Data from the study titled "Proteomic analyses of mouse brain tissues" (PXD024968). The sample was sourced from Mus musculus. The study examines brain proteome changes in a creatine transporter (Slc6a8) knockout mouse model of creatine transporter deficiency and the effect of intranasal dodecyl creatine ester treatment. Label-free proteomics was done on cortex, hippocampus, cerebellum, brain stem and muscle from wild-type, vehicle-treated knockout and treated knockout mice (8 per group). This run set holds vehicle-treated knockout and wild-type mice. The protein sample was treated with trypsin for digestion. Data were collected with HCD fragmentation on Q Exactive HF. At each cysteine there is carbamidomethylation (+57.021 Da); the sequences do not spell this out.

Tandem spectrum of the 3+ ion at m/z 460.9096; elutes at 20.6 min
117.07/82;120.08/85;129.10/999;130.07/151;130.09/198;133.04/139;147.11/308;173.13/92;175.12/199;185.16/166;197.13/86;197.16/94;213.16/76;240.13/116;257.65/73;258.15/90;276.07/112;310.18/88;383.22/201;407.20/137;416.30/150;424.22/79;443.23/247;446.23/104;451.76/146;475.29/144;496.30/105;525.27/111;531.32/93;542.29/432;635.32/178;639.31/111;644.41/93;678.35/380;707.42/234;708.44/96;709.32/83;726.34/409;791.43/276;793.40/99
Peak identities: 147.11 [y1]; 310.18 [y2]; 424.22 [y3]; 525.27 [y4]; 639.31 [y5]; 726.34 [y6]; 443.23 [b4]; 542.29 [b5]; 129.10 [y1-H2O]; 130.09 [y1-NH3]; 407.20 [y3-NH3]; 709.32 [y6-NH3]
Sequences that fit:
1. KAQDVISNTNYK [99%]
Formula: C59H97N17O21 | Intensity explained: 45% | Backbone bonds with an ion: 8 of 11 | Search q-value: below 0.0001 | From protein: Nebulin (Neb, A0A571BF58) | Protein positions: 1146-1157 | Species: Mus musculus | Neutral mass: 1379.707 Da